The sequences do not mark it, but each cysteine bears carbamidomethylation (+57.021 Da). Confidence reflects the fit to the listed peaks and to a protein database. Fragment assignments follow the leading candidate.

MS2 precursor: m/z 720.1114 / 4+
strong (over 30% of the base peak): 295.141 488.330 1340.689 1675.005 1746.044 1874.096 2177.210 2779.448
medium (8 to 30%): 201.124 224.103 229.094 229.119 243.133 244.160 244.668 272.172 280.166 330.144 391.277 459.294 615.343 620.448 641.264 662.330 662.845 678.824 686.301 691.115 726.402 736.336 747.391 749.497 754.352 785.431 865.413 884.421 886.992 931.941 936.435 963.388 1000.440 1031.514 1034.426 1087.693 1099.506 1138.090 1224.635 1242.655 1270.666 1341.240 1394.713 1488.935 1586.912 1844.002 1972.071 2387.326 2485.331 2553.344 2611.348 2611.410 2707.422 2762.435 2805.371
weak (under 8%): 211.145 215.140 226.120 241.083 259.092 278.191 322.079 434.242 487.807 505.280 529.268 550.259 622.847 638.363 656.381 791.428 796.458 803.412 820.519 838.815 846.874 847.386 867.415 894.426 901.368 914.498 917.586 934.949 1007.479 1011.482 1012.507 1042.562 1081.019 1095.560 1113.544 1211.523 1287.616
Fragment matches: 391.277: y3 | 488.330: y4 | 244.668: y4++ | 620.448: y5 | 749.497: y6 | 820.519: y7 | 917.586: y8 | 459.294: y8++ | 487.807: y9++ | 1087.693: y10 | 1586.912: y14 | 886.992: y16++ | 1844.002: y17 | 615.343: y17+++ | 1972.071: y19 | 1138.090: y22++ | 2485.331: y24 | 226.120: b3 | 963.388: b10 | 1034.426: b11 | 1488.935: y14-H3PO4 | 1675.005: y16-H3PO4 | 1746.044: y17-H3PO4 | 1874.096: y19-H3PO4 | 1042.562: y20-NH3++ | 2177.210: y22-H3PO4 | 2387.326: y24-H3PO4 | 2611.348: y26-H3PO4 | 1394.713: y27-H2O++ | 295.141: b4-H3PO4 | 505.280: b6-H3PO4 | 865.413: b10-H3PO4 | 936.435: b11-H3PO4 | 1007.479: b12-H3PO4 | 846.874: b18-H3PO4++ | 931.941: b20-H3PO4++ | 201.124: LS internal | 211.145: PL internal | 322.079: PGS[Phospho] internal
Candidate: APGS[Phospho]PLSSEGAAGEGVR[Label:13C(6)]T[Phospho]LGPAEK[Label:2H(4)]PPLR[Label:13C(6)]
Match probability: 0.98
Theoretical neutral mass: 2876.4175 Da
Share of listed intensity explained: 49%
Bonds covered: 16 of 27
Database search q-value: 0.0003
Organism: Homo sapiens
Residues the ladder does not order: A1-G3, P5-L6, S7-E9, G13-E14, G15-T18, P26-R28

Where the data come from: In terms of species, the sample is from Homo sapiens. Protease: trypsin. Which instrument? Q Exactive HF-X. Fragment peaks have been charge-reduced to 1+ wherever their charge could be determined.